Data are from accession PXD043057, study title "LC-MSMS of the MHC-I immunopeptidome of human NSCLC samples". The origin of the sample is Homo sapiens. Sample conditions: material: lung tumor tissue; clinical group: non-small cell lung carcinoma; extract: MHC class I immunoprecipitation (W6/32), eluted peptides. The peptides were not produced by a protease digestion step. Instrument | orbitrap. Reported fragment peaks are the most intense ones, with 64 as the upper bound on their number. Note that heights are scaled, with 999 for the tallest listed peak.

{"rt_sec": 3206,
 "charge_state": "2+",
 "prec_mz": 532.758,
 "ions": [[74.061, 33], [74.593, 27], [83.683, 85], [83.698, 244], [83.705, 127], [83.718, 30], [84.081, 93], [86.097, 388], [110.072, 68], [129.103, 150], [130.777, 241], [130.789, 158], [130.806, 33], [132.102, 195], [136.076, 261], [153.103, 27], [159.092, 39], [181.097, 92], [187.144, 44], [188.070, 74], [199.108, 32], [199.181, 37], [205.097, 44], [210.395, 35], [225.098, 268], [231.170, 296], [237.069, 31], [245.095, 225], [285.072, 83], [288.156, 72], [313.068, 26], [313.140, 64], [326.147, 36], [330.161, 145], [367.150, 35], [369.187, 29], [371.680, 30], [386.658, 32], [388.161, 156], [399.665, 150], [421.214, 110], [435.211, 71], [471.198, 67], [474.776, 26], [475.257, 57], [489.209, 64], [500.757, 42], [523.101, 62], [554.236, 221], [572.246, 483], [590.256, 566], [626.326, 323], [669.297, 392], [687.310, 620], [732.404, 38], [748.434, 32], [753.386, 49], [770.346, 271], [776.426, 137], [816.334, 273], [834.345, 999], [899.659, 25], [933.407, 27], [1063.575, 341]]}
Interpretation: SHYTTPM[Oxidation]VL, 0.99
Formula: C47H73N11O15S
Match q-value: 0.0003
Protein match: Large proline-rich protein BAG6 (BAG6, P46379)
Protein positions: 362-370
Taxon: Homo sapiens
Measured neutral mass: 1063.501 Da
Peak labels: Imm-T = 74.061, Imm-L/I = 86.097, Imm-H = 110.072, y1 = 132.102, Imm-Y = 136.076, int(TP-H2O) = 181.097, int(TP) = 199.108, b2 = 225.098, y2 = 231.170, int(PM[Oxidation]) = 245.095, b3 = 388.161, b4-H2O = 471.198, y4 = 475.257, b4 = 489.209, precursor-CH4SO(2+) = 500.757, b5-H2O = 572.246, b5 = 590.256, b6-H2O = 669.297, b6 = 687.310, b7-CH4SO = 770.346, b7-H2O = 816.334, b7 = 834.345, b8 = 933.407